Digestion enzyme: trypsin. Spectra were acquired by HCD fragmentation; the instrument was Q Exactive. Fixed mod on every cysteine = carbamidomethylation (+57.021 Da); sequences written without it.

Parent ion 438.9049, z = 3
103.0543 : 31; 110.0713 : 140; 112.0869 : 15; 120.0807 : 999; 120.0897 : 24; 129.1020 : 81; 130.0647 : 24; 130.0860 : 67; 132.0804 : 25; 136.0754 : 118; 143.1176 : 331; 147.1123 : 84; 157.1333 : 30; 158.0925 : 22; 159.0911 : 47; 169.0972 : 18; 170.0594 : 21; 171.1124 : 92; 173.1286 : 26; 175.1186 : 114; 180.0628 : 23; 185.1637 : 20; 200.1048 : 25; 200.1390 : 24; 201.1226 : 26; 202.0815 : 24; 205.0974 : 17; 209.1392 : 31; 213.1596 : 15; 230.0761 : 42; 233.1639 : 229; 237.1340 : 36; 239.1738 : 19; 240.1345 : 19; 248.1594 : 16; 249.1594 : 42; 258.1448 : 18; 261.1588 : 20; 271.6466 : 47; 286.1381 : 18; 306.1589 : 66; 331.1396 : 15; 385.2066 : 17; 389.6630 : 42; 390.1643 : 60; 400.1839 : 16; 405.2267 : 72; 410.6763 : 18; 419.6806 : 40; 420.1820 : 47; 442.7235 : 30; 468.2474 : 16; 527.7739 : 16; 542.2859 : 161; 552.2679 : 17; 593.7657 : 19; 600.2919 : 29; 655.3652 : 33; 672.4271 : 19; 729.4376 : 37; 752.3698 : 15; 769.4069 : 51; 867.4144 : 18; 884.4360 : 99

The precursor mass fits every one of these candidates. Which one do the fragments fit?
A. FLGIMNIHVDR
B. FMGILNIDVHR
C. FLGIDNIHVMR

Best fit: C

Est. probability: 0.99
Peak annotations:
120.0807 Imm-F
143.1176 internal-LG-CO
233.1639 a2
542.2859 y4
110.0713 Imm-H
175.1186 y1
884.4360 y7
171.1124 internal-LG
405.2267 y3
306.1589 y2
769.4069 y6
271.6466 y4^2+
230.0761 internal-DN
237.1340 internal-HV
655.3652 y5
209.1392 internal-HV-CO
442.7235 y7^2+
202.0815 internal-DN-CO
158.0925 y1-NH3
261.1588 b2
286.1381 internal-GID
867.4144 y7-NH3
385.2066 y6^2+
527.7739 y9^2+
400.1839 internal-GIDN
112.0869 Imm-R-NH3